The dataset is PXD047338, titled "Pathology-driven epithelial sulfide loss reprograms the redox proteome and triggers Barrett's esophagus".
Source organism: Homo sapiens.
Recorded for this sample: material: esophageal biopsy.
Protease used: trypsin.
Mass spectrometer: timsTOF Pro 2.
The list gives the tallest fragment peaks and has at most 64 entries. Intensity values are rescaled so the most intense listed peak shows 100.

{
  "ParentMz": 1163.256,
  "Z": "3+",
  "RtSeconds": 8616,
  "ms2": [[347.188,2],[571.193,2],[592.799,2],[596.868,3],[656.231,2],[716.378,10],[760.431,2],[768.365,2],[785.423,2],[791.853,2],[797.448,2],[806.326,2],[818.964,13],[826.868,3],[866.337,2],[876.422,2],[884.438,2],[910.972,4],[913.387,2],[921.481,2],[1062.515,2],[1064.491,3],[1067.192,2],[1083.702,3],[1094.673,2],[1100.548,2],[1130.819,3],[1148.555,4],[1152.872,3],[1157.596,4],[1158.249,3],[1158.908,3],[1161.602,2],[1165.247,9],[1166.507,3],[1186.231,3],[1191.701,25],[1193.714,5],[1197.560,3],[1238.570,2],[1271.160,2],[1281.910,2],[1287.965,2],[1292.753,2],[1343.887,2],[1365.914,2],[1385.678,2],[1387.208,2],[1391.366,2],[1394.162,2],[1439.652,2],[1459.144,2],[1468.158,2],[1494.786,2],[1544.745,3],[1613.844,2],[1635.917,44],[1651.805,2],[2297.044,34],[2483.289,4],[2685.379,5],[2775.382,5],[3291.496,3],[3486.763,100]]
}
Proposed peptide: STWEVISNSEDFKN(deam)TIPM(ox)VTPPPPPVFSLLK
Estimated probability: 30%
Close rivals: STWEVISN(deam)SEDFKNTIPM(ox)VTPPPPPVFSLLK, probability 25%
Localization is not certain.
Interpreted peaks (first sequence): 1094.673 y10 | 1191.701 y11 | 1292.753 y12 | 1635.917 y15 | 2685.379 y24 | 2297.044 b20 | 1197.560 b21++ | 1157.596 parent-NH3+++